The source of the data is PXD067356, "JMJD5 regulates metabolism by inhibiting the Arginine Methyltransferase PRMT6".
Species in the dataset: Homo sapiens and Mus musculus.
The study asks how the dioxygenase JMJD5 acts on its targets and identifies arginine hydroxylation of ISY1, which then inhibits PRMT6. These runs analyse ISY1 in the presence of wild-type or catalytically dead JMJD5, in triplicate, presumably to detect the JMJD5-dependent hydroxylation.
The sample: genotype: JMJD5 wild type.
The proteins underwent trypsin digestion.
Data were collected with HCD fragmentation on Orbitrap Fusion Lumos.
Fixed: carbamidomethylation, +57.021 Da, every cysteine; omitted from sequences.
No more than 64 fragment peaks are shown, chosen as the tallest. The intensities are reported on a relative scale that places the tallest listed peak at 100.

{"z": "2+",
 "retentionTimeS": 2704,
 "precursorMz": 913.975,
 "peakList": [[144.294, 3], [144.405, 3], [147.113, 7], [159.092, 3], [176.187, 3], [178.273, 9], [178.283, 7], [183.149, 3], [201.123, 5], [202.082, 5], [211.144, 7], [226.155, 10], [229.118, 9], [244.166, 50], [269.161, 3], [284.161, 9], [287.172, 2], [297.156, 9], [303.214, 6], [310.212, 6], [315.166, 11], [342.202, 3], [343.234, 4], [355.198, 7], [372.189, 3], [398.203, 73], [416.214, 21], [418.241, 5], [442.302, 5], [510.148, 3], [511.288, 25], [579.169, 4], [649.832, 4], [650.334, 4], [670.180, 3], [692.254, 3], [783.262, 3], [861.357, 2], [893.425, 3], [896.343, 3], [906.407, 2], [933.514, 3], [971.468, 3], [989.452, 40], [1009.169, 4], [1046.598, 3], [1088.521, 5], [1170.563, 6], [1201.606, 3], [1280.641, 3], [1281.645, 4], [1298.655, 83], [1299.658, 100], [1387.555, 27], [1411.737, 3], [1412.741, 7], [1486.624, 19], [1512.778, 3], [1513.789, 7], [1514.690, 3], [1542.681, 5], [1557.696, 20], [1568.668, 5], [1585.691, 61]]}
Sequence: [+43.0058]-ASLTIPLVPETEDDRK
Conf.: more likely than not
Other contenders: n/a
Peak labels:
147.113 y1
183.149 int IP-CO
201.123 int SL
202.082 b2
211.144 int IP
287.172 a3
297.156 b3-H2O
303.214 y2
310.212 int PLV
315.166 b3
398.203 b4-H2O
416.214 b4
418.241 y3
511.288 b5-H2O
649.832 y11^2
650.334 y11^2 13C
989.452 y8
1088.521 y9
1201.606 y10
1280.641 y11-H2O
1281.645 y11-H2O 13C
1298.655 y11
1299.658 y11 13C
1411.737 y12
1512.778 y13